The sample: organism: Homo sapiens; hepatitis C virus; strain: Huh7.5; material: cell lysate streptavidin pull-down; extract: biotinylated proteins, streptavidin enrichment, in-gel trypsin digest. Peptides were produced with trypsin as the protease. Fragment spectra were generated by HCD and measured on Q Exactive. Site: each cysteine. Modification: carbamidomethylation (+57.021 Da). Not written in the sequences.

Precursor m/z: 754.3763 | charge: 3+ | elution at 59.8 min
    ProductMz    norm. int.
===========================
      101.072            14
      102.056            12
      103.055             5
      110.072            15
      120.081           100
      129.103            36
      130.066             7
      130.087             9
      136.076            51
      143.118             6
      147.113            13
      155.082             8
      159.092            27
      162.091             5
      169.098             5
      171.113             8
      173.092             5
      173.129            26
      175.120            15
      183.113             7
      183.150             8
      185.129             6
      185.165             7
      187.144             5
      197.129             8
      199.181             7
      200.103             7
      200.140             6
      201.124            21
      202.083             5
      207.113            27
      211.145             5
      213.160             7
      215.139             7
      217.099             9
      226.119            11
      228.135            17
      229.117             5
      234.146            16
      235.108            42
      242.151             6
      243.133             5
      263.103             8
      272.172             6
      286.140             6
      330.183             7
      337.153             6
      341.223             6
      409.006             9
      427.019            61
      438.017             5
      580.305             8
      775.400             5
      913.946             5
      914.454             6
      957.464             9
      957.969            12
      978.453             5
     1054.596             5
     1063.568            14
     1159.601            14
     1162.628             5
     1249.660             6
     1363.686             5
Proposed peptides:
* FSLSGGYWNSVSDTAKDLVSK, probability 0.99
PTMs: none | Chemical formula: C101H153N25O34 | Monoisotopic mass: 2260.1012 Da | Mass error: +2.6 ppm | Matched intensity: 61% | Cleavages seen: 10 of 20 | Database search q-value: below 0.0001 | From protein: Ribosomal protein S6 kinase alpha-3 (RPS6KA3, P51812) | Position in protein: 638-658
Marked peaks:
- 120.081: immonium F
- 136.076: immonium Y
- 235.108: b2
- 129.103: y1-H2O
- 207.113: a2
- 159.092: immonium W
- 173.129: int SL-CO
- 201.124: int SL
- 234.146: y2
- 1063.568: y10
- 147.113: y1
- 957.969: y18++ isotope
- 957.464: y18++
- 217.099: b2-H2O
- 130.087: y1-NH3
- 155.082: int TA-H2O
- 215.139: y4-NH3++
- 213.160: int LV
- 183.113: int SL-H2O
- 185.165: int LV-CO
- 330.183: b3-H2O
- 914.454: y17++ isotope
- 200.140: int AK
- 1249.660: y12
- 1162.628: y11
- 229.117: int DL
- 775.400: y14++
- 173.092: int TA
- 1363.686: y13
- 202.083: int NS
- 913.946: y17++